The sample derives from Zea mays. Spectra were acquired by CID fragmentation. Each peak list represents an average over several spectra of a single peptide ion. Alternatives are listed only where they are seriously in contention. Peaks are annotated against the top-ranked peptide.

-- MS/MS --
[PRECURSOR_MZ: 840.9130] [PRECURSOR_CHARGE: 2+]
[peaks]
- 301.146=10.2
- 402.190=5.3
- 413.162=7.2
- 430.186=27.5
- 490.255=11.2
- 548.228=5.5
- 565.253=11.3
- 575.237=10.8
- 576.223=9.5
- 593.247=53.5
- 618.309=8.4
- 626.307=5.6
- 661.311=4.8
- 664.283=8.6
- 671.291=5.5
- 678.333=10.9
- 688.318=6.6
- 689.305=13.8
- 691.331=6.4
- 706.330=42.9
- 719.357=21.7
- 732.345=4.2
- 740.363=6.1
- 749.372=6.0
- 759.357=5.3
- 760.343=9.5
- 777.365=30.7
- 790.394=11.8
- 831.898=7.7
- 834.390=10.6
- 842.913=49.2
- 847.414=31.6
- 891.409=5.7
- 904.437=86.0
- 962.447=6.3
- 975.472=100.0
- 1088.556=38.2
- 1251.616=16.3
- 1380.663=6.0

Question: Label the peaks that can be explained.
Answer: {"y4": 490.255, "y5": 618.309, "y6": 719.357, "y7": 790.394, "y8": 847.414, "y9": 904.437, "y10": 975.472, "y11": 1088.556, "y12": 1251.616, "y12^2": 626.307, "y13": 1380.663, "y14^2": 740.363, "b3": 301.146, "b4": 430.186, "b5": 593.247, "b6": 706.330, "b7": 777.365, "b8": 834.390, "b9": 891.409, "b10": 962.447, "b4-NH3": 413.162, "b5-H2O": 575.237, "b5-NH3": 576.223, "b6-H2O": 688.318, "b6-NH3": 689.305, "b7-H2O": 759.357, "b7-NH3": 760.343, "a4": 402.190, "a5": 565.253, "a6": 678.333, "a7": 749.372, "precursor-H2O^2": 831.898}

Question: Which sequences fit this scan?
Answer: SNVEYIAGGATQN(+0.98)SIR
How sure: 95%

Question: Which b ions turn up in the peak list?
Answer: b3, b4, b5, b6, b7, b8, b9 and b10.

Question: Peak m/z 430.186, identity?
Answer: At m/z 430.186: b4, corresponding to the first 4 residues (SNVE), charge 1+.

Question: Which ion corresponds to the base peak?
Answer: The ion y10 gives the peak at m/z 975.472; it corresponds to the last 10 residues (AGGATQNSIR), charge 1+.